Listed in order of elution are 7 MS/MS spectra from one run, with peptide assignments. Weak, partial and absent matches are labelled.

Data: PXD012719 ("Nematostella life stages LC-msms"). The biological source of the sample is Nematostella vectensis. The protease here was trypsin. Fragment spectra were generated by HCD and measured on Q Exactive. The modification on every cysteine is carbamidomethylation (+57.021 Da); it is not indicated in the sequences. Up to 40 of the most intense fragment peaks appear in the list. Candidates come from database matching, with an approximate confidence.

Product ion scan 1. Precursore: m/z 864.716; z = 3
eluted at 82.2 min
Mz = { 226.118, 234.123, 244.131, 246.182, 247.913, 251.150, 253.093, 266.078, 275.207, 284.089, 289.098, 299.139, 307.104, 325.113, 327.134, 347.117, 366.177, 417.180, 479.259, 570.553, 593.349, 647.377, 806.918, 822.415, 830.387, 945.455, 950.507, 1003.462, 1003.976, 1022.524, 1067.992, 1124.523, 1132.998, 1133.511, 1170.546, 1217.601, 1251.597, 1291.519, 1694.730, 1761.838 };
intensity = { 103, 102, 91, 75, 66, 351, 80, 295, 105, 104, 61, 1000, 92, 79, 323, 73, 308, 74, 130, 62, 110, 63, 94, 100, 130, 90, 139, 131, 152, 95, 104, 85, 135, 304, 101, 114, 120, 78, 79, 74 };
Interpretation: YYMEDKGWWDQDQEQQWKK at M+1 (confidence 60%) or anything else (confidence 40%)
Explained peaks: 275.207 -> y2 | 1217.601 -> y9 | 945.455 -> y14^2+ | 1132.998 -> y17^2+ | 327.134 -> b2 | 299.139 -> a2

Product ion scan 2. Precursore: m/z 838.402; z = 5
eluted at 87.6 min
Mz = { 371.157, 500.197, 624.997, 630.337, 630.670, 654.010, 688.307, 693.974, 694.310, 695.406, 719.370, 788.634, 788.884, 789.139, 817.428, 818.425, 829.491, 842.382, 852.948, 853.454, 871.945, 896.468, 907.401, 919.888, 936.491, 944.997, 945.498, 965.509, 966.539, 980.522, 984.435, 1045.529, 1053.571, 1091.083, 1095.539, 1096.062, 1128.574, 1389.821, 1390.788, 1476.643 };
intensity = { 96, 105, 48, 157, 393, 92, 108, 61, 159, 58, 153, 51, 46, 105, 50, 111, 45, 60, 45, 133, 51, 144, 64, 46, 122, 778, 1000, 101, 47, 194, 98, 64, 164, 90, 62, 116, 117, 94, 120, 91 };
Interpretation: LETDEGITEAHEASAQEGQTEAPSADEPVNLHFVSIVHK at M+2 (confidence 55%) or anything else (confidence 45%)
Explained peaks: 829.491 -> y7 | 966.539 -> y8 | 1389.821 -> y12 | 695.406 -> y12^2+ | 817.428 -> y14^2+ | 852.948 -> y15^2+ | 896.468 -> y16^2+ | 944.997 -> y17^2+ | 630.337 -> y17^3+ | 980.522 -> y18^2+ | 654.010 -> y18^3+ | 936.491 -> y17-17^2+ | 371.157 -> int(PSAD) | 500.197 -> int(PSADE) | 630.670 -> y17^3+ M+1 | 853.454 -> y15^2+ M+1 | 945.498 -> y17^2+ M+1

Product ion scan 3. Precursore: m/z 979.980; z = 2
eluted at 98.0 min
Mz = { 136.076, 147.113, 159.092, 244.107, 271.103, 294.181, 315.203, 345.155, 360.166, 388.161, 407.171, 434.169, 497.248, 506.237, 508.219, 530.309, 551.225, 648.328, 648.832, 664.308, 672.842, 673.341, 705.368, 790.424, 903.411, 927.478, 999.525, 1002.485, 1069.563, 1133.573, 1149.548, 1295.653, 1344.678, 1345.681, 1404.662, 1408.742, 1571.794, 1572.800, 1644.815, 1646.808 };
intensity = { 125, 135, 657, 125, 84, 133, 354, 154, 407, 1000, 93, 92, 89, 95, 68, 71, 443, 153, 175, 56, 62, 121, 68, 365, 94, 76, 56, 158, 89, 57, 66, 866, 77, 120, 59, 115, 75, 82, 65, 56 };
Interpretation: (+43.01)-TGWYLPEAAHPYHVFK (confidence 85%) or anything else (confidence 15%)
Modifications: carbamylation on the N-terminus | Elemental formula: C95H127N23O23 | Order not fixed by the main ion series: T1-W3, P6-E7, P11-Y12, H13-V14
Explained peaks: 147.113 -> y1 | 294.181 -> y2 | 530.309 -> y4 | 790.424 -> y6 | 927.478 -> y7 | 1069.563 -> y9 | 1295.653 -> y11 | 648.328 -> y11^2+ | 1408.742 -> y12 | 1571.794 -> y13 | 388.161 -> b3 | 551.225 -> b4 | 664.308 -> b5 | 360.166 -> a3 | 244.107 -> int(GW) | 407.171 -> int(GWY) | 497.248 -> int(PYHV) | 506.237 -> int(PEAAH) | 136.076 -> imm(Y) | 159.092 -> imm(W) | 648.832 -> y11^2+ M+1 | 1572.800 -> y13 M+1

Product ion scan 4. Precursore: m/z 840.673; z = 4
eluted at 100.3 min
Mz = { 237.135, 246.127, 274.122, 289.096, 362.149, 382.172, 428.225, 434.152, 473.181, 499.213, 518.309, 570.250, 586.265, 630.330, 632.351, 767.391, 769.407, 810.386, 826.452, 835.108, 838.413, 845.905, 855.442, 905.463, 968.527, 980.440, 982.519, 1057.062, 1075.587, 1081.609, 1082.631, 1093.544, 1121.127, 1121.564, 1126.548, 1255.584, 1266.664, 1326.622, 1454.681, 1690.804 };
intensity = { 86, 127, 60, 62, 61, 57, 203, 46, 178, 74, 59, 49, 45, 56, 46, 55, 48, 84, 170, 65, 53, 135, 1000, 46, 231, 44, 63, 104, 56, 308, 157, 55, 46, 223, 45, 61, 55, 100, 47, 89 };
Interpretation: CICLLNHPIPNTADAPSCQIIIPQNQVNR at M+3 (confidence 90%)
Modifications: only the fixed ones | Elemental formula: C142H234N44O44S3 | Order not fixed by the main ion series: C1-I2, L4-I9, P10-D14, P16-I20, P23-Q24, N25-R29
Explained peaks: 630.330 -> y5 | 855.442 -> y7 | 428.225 -> y7^2+ | 968.527 -> y8 | 1081.609 -> y9 | 274.122 -> b2 | 434.152 -> b3 | 1121.564 -> b9 | 810.386 -> b14^2+ | 1690.804 -> b15 | 845.905 -> b15^2+ | 838.413 -> y7-17 | 246.127 -> a2 | 289.096 -> int(CQ) | 473.181 -> int(PSCQ) | 499.213 -> int(PNTAD) | 570.250 -> int(PNTADA) | 586.265 -> int(PSCQI)

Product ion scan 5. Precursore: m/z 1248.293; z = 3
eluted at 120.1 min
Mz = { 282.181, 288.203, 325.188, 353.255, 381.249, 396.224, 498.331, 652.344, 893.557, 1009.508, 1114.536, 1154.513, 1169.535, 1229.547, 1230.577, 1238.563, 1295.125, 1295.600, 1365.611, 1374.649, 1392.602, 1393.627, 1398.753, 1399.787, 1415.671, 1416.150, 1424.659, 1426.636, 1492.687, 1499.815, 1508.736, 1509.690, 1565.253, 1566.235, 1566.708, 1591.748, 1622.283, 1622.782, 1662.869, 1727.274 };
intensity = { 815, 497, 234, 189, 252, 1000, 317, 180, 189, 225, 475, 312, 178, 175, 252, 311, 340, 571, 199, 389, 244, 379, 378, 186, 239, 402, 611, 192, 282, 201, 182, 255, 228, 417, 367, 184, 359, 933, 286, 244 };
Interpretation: KGGFVYEDLCSGKENATSYSNPALSATPAINPLAVV at M+2 (confidence 90%)
Modifications: only the fixed ones | Elemental formula: C165H258N42O55S | Order not fixed by the main ion series: K1-Y6, E7-L9, S11-N21, P22-A23, S25-T27, P28-I30, P32-V36
Explained peaks: 498.331 -> y5 | 893.557 -> y9 | 652.344 -> b6 | 1009.508 -> b9 | 1169.535 -> b10 | 1154.513 -> b21^2+ | 1238.563 -> b23^2+ | 1295.125 -> b24^2+ | 1424.659 -> b27^2+ | 1565.253 -> b30^2+ | 1622.283 -> b31^2+ | 1229.547 -> b23-18^2+ | 1365.611 -> b26-17^2+ | 1415.671 -> b27-18^2+ | 1416.150 -> b27-17^2+ | 282.181 -> int(PAL) | 325.188 -> int(INP) | 381.249 -> int(PLAV) | 396.224 -> int(NPAL) | 1622.782 -> b31^2+ M+1

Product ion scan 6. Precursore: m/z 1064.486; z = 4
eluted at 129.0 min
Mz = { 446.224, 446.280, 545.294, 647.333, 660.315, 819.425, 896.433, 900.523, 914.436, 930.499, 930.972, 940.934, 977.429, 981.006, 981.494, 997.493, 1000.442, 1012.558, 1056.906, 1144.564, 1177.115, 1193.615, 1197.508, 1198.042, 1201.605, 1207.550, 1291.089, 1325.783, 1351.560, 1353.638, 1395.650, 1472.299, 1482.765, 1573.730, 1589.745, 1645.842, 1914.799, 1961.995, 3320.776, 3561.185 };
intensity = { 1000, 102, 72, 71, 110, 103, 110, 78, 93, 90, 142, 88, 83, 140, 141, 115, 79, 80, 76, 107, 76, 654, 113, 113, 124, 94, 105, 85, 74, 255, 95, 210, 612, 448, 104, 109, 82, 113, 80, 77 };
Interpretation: VRGPSPLN(+0.98)PDEIQDDLLTPCSPGDSGAIEMNWMDVPSDK at M+1 (confidence 40%) or VRGPSPLNPDEIQ(+0.98)DDLLTPCSPGDSGAIEMNWMDVPSDK at M+1 (confidence 15%) or anything else (confidence 45%)
Explained peaks under the best match: 446.224 -> y4 | 545.294 -> y5 | 660.315 -> y6 | 1351.560 -> y11 | 1197.508 -> y22^2+ | 1000.442 -> y37^4+ | 930.972 -> b17^2+ | 1961.995 -> b18 | 981.494 -> b18^2+ | 1395.650 -> b27^2+ | 1573.730 -> b30-17^2+

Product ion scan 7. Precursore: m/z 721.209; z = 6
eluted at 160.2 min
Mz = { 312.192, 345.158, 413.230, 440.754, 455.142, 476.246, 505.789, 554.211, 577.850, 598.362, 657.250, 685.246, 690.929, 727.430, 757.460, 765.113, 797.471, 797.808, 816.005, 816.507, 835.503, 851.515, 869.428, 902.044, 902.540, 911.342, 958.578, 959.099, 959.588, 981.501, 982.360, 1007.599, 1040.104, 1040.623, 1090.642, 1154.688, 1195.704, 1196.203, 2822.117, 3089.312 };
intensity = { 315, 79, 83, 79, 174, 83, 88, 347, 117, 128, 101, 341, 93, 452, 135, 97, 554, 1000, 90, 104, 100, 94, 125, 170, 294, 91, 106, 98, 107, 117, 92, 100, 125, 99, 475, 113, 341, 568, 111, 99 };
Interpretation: MCYVMPEAMTFEEGAAIPITYLTAHLILFHLGNLGLRK at M+1 (confidence 90%)
Modifications: only the fixed ones | Elemental formula: C198H310N48O52S4 | Order not fixed by the main ion series: M1-Y3, P6-E7, A8-I17, H25-L26, H30-L31, G32-K38
Explained peaks: 757.460 -> y7 | 1007.599 -> y9 | 1154.688 -> y10 | 577.850 -> y10^2+ | 690.929 -> y12^2+ | 816.005 -> y14^2+ | 851.515 -> y15^2+ | 902.044 -> y16^2+ | 958.578 -> y17^2+ | 1040.104 -> y18^2+ | 1090.642 -> y19^2+ | 727.430 -> y19^3+ | 765.113 -> y20^3+ | 1195.704 -> y21^2+ | 797.471 -> y21^3+ | 455.142 -> b3 | 554.211 -> b4 | 685.246 -> b5 | 911.342 -> b7 | 657.250 -> a5 | 312.192 -> int(PIT) | 797.808 -> y21^3+ M+1 | 816.507 -> y14^2+ M+1 | 902.540 -> y16^2+ M+1 | 1196.203 -> y21^2+ M+1